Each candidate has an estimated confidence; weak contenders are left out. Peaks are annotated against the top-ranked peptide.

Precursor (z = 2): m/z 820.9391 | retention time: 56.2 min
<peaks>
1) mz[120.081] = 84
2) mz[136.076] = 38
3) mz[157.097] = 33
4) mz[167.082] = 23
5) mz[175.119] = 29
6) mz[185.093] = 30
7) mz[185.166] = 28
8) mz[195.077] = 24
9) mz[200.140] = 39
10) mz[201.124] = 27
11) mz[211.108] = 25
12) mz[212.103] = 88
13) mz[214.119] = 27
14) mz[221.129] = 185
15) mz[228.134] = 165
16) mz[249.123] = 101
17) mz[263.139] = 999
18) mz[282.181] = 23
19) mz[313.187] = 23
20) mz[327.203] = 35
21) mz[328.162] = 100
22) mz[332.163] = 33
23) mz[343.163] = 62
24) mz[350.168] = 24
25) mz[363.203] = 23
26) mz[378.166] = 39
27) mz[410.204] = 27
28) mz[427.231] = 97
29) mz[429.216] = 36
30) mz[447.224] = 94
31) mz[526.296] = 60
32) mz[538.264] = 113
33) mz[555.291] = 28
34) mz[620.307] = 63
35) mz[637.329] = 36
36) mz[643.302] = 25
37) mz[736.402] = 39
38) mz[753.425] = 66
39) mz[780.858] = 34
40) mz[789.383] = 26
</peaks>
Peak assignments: 263.14 [y(2)] | 350.17 [y(3)] | 447.22 [y(4)] | 789.38 [y(7)] | 228.13 [b(2)] | 327.20 [b(3)] | 555.29 [b(5)] | 753.43 [b(7)] | 332.16 [y(3)-H2O] | 429.22 [y(4)-H2O] | 211.11 [b(2)-NH3] | 538.26 [b(5)-NH3] | 637.33 [b(6)-NH3] | 736.40 [b(7)-NH3] | 200.14 [a(2)] | 157.10 [int. PS-CO] | 167.08 [int. PS-H2O] | 185.09 [int. PS] | 212.10 [int. NP] | 214.12 [int. VN] | 313.19 [int. NVV] | 328.16 [int. VNN] | 343.16 [int. LDN] | 427.23 [int. VNNV] | 120.08 [Imm-F]
Best hit: VQVNNVVVLDNPSPF
ID confidence: confident, 99%
Mods: none
Formula: C74H117N19O23
Monoisotopic mass: 1639.8570 Da
Precursor error: +4.1 ppm
Explained intensity: 76%
Protein: Histone chaperone ASF1A (ASF1A, Q9Y294)
Taxon: Homo sapiens
Precursor neutral mass: 1639.864 Da

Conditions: The sample was taken from Homo sapiens. Tandem mass spectra were obtained by HCD.